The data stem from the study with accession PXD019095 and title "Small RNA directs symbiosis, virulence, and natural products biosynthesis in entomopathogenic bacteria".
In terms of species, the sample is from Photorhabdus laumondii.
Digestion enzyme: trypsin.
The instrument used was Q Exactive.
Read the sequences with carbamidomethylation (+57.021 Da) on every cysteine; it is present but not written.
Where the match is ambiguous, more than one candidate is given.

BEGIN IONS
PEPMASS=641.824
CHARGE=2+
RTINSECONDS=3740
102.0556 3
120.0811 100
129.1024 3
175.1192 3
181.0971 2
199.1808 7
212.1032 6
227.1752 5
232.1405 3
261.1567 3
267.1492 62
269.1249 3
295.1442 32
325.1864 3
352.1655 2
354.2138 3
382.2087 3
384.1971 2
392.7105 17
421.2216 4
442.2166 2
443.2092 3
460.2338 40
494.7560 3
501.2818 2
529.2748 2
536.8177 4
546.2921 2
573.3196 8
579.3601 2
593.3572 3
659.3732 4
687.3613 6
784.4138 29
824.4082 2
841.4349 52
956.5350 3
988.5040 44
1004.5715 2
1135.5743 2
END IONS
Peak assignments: 175.1192 -> y1, 232.1405 -> y2, 460.2338 -> y4, 573.3196 -> y5, 687.3613 -> y6, 784.4138 -> y7, 392.7105 -> y7++, 841.4349 -> y8, 421.2216 -> y8++, 988.5040 -> y9, 494.7560 -> y9++, 1135.5743 -> y10, 295.1442 -> b2, 442.2166 -> b3, 443.2092 -> y4-NH3, 384.1971 -> y7-NH3++, 824.4082 -> y8-NH3, 267.1492 -> a2, 212.1032 -> int(PN), 269.1249 -> int(GPN), 325.1864 -> int(PNL), 352.1655 -> int(FFG), 382.2087 -> int(GPNL), 120.0811 -> imm(F)
Best hit: FFFGPNLPMGR
Match confidence: high, 99%
Other possibilities: none close
Modifications: none
Chemical formula: C62H87N15O13S
Calculated mass: 1281.6328 Da
Share of listed intensity explained: 90%
Bond coverage: 9 of 10
Protein: peptidase Do (GPY51_09035, A0A6L9JHY0)
Protein positions: 75-85
Species: Photorhabdus laumondii
Measured neutral mass: 1281.633 Da
Residues the ladder does not order: P8-M9